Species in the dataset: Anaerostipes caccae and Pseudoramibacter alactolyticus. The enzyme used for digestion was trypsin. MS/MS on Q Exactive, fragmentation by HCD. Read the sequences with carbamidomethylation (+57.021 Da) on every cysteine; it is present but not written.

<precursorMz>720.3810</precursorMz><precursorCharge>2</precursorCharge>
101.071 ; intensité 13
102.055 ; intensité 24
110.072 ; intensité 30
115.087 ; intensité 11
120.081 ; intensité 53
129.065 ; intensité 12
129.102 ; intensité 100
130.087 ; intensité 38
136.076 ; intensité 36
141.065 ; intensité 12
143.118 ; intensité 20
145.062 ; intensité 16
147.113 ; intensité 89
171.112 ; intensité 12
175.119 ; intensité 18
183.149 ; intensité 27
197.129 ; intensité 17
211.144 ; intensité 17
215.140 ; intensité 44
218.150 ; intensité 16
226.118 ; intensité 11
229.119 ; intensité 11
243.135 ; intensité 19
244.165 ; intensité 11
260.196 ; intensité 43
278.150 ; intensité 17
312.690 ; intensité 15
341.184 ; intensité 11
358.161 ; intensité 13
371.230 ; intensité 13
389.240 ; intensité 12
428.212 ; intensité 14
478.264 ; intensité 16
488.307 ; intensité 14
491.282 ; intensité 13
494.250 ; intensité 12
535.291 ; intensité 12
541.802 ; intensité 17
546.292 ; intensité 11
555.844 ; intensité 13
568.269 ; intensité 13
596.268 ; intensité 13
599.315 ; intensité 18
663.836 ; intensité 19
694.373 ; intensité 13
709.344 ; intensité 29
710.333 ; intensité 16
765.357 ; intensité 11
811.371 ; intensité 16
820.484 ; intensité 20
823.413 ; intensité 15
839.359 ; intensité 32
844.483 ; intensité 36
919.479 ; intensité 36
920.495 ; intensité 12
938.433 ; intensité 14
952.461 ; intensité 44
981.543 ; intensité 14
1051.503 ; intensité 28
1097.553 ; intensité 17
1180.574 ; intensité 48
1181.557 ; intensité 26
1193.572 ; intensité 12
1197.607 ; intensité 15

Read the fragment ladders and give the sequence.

The neutral mass is 1438.747 Da for the 2+ precursor at m/z 720.3810.

y ladder, starting at 19.018 for water plus a proton, read from the C-terminus:
y1 147.113: +128.095 = K
y2 260.196: +113.083 = L/I
y3 389.240: +129.044 = E
y4 488.307: +99.067 = V
y? 844.483: +356.176 = a gap, left open
y? 981.543: +137.060 = H
y? 1197.607: +216.064 = tentatively D + T, or E + S, order unknown
Spacing between the final y ion and MH+: 242.15 = tentatively K + N, order unknown

b series, N-terminal end first, starting from the mass of a proton (1.007):
b2 243.135: +242.128 = tentatively E + L/I, or K + N, order unknown
b3 358.161: +115.026 = D
b5 596.268: +238.107 = tentatively H + T, order unknown
b7 839.359: +243.091 = tentatively D + Q, or E + N, or G + W, order unknown
b8 952.461: +113.102 = L/I
b10 1180.574: +228.113 = tentatively D + L/I, or E + V, or M + P, order unknown
Last b ion to whole peptide (MH+, less water): 241.17 = tentatively K + L/I, order unknown

b 358.161 plus y 981.543 differs from the neutral mass plus two protons by 101.06 = T

So far the sequence reads [242.128]DTH[243.091]LVELK, with masses in place of the unread parts. Leu and Ile weigh the same, so both are written L.

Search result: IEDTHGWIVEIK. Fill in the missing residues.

Gap 242.128 -> IE (242.127)
Gap 243.091 -> GW (243.101)
Its calculated mass is 1438.746 Da, and the precursor gives 1438.747.

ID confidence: firm, 99%
Annotated peaks: 129.102 y1-H2O, 147.113 y1, 1180.574 b10, 215.140 a2, 952.461 b8, 260.196 y2, 130.087 y1-NH3, 844.483 y7, 839.359 b7, 110.072 imm. H, 1051.503 b9, 102.055 imm. E, 243.135 b2, 663.836 y11^2, 599.315 y10^2, 541.802 y9^2, 811.371 a7, 1197.607 y10, 981.543 y8, 488.307 y4, 491.282 y8^2, 568.269 a5, 371.230 y3-H2O, 596.268 b5, 358.161 b3, 494.250 int. HGWI, 389.240 y3, 229.119 int. VE